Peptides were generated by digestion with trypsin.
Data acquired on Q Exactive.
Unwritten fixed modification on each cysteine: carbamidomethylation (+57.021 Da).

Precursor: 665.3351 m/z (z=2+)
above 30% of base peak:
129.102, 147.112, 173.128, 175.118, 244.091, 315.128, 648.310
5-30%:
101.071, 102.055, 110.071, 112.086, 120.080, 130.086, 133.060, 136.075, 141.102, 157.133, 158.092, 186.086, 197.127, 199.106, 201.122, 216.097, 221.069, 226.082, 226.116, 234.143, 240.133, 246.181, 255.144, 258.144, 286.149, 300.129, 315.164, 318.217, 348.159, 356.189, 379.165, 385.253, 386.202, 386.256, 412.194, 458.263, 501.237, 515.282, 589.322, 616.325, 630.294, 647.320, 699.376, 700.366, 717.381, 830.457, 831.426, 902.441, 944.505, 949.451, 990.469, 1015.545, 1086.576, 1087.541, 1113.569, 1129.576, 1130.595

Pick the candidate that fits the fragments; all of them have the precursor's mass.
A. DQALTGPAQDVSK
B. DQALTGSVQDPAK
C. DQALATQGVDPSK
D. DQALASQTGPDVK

Choice D, DQALASQTGPDVK. How many b and y ions does each candidate match? 7 for A, 6 for B, 8 for C and 11 for D.

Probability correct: 99%
Peak annotations: {"129.102": "y1-H2O", "244.091": "b2", "315.128": "b3", "147.112": "y1", "902.441": "y9", "1015.545": "y10", "101.071": "immonium Q", "831.426": "y8", "616.325": "y6", "216.097": "a2", "130.086": "y1-NH3", "246.181": "y2", "226.082": "b2-H2O", "458.263": "y4", "515.282": "y5", "1086.576": "y11"}